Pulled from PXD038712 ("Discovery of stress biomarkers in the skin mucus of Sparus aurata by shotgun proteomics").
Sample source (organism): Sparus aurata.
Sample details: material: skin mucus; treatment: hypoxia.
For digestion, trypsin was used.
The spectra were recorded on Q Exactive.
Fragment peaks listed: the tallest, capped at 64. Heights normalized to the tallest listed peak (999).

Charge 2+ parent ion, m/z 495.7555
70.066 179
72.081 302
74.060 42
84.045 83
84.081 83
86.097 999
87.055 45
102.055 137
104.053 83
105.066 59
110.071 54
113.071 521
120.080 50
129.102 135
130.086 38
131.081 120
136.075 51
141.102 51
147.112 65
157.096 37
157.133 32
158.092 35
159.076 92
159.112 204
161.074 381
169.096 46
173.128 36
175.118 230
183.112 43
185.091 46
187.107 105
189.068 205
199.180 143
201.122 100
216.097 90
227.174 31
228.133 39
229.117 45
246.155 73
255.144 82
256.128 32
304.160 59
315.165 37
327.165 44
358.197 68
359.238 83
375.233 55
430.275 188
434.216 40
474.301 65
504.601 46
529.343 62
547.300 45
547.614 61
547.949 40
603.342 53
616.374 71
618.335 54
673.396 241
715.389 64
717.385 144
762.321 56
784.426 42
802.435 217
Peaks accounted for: 72.08 V immonium, 84.05 E-H2O immonium, 86.10 L/I immonium, 102.06 E immonium, 104.05 M immonium, 158.09 y1-NH3+, 159.11 int. SV-CO, 161.07 a2+, 169.10 int. SV-H2O, 175.12 y1+, 187.11 int. SV, 189.07 b2+, 246.16 y2+, 315.17 int. GSVA, 359.24 y3+, 430.28 y4+, 529.34 y5+, 616.37 y6+, 673.40 y7+, 784.43 y8-H2O+, 802.44 y8+
Matches: {"GMEGSVAIAR": 0.99}
Mods: none
Mass error: +0.0 ppm
Matched intensity: 54%
Cleavages seen: 8 of 9
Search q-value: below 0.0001
Protein match: 2-oxoglutarate dehydrogenase complex component E1 (OGDH, A0A671TLQ0)
Observed mass: 989.496 Da
Further peaks fit a co-eluting peptide: SAINEVVTR [z=2] - 159.08 b2+, 375.23 y3+, 474.30 y4+, 603.34 y5+, 717.39 y6+